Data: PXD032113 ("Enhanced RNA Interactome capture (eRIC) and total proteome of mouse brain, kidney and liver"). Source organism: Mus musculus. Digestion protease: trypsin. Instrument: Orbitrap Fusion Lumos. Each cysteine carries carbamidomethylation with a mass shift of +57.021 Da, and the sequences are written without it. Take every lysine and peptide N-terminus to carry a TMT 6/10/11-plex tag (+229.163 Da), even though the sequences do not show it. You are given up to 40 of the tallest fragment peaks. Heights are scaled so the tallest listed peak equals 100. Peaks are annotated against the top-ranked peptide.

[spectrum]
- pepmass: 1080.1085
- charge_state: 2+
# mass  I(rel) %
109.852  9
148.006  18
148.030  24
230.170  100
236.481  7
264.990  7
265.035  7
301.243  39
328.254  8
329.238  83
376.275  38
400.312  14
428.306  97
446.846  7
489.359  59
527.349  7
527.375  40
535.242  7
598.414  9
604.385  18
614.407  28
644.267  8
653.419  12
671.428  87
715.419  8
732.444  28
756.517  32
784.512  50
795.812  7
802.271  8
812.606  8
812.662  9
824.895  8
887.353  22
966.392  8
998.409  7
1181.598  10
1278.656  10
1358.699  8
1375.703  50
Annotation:
376.275	y(1) +K
489.359	y(2) +L
604.385	y(3) +D
732.444	y(4) +Q
1181.598	y(8)
1278.656	y(9) +P
1375.703	y(10) +P
329.238	b(1) +V
428.306	b(2) +V
527.375	b(3) +V
614.407	b(4) +S
671.428	b(5) +G
784.512	b(6) +L
715.419	y(4)-NH3
653.419	b(5)-H2O
301.243	a(1)
400.312	a(2)
756.517	a(6)
644.267	int. PPSGSW(diox)
230.170	tag ion
Candidates, best first:
1. VVVSGLPPSGSW(diox)QDLK (85%)
Modified residues: dioxidation on W12; Elemental formula: C92[13C]8H161N21[15N]2O29; Mass error: -0.7 ppm; Share of listed intensity explained: 81%; Bonds covered: 12 of 15; From protein: Serine/arginine-rich splicing factor 1 (Srsf1, Q6PDM2); Protein's organism: Mus musculus; Residues whose order the peaks leave open: S9-W12